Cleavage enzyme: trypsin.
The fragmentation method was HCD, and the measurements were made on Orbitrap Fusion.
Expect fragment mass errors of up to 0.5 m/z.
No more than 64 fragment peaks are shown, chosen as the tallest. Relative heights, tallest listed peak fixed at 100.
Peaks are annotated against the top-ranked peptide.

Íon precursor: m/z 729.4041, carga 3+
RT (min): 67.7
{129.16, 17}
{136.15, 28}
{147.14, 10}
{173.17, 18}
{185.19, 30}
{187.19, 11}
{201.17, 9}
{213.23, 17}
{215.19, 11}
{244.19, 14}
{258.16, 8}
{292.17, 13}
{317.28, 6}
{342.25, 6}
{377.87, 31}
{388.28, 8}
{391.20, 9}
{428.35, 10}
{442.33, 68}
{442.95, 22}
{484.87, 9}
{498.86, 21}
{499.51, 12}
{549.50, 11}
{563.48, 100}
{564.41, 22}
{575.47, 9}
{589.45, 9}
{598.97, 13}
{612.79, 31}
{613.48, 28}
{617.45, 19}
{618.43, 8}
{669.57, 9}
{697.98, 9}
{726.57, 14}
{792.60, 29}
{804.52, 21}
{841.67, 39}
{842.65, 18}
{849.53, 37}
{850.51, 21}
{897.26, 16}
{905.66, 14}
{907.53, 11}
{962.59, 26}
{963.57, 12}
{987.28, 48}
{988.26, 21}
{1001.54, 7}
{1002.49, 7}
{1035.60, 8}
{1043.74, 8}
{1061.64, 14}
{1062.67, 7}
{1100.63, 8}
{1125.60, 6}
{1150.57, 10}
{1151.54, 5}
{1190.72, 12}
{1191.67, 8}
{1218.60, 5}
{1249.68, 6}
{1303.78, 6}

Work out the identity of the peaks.
147.14 y(1) +K, 388.28 y(3) +LQ, 792.60 y(7), 849.53 y(8) +G, 962.59 y(9) +I, 1061.64 y(10) +V, 1190.72 y(11) +E, 1303.78 y(12) +I, 617.45 b(5), 377.87 b(6) 2+ +H, 442.33 b(7) 2+ +E, 498.86 b(8) 2+ +I, 1125.60 b(9) +E, 563.48 b(9) 2+, 612.79 b(10) 2+ +V, 669.57 b(11) 2+ +I, 697.98 b(12) 2+ +G, 484.87 b(13) 3+ +G, 258.16 y(2)-NH3, 292.17 a(2), 589.45 a(5), 129.16 a(1) or y(1)-H2O, 726.57 b(13) 2+ or a(6), 136.15 Y immonium, 618.43 b(5) isotope, 850.51 y(8) isotope, 963.57 y(9) isotope, 1062.67 y(10) isotope, 1191.67 y(11) isotope

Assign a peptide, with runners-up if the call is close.
RYPTVHEIEVIGGYLALQK, probability 0.99

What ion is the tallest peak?
The peak at m/z 563.48 is b(9) 2+: the first 9 residues (RYPTVHEIE), charge 2+.